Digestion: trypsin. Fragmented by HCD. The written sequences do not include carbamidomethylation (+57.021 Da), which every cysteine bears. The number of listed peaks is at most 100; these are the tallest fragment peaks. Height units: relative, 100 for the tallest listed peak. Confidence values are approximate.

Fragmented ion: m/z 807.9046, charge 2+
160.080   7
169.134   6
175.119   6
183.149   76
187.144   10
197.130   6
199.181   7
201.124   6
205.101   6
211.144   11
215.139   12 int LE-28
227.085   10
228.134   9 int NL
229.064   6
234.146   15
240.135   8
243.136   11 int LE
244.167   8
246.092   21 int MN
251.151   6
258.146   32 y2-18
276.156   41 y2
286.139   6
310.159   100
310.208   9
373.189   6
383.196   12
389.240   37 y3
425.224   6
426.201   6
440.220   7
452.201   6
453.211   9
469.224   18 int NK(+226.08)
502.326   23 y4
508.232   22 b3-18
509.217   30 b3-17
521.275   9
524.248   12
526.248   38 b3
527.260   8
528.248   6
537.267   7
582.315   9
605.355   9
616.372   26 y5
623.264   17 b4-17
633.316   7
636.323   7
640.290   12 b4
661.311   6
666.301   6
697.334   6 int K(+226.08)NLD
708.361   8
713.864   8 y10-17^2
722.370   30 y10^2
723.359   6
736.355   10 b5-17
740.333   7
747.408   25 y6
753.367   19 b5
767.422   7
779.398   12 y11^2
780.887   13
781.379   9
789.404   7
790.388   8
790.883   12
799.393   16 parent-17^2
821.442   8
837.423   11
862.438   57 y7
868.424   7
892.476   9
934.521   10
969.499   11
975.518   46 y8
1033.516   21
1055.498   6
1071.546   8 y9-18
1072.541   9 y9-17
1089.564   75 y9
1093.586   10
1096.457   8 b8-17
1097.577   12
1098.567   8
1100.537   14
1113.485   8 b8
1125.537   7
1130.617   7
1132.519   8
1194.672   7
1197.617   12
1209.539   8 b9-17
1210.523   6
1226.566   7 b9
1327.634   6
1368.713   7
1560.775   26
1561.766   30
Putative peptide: GNK(+226.08)NLDMNLLEK (strong, 90%)
Molecular formula: C68H115N19O22S2; Bond coverage: 10 of 11; Measured neutral mass: 1613.795 Da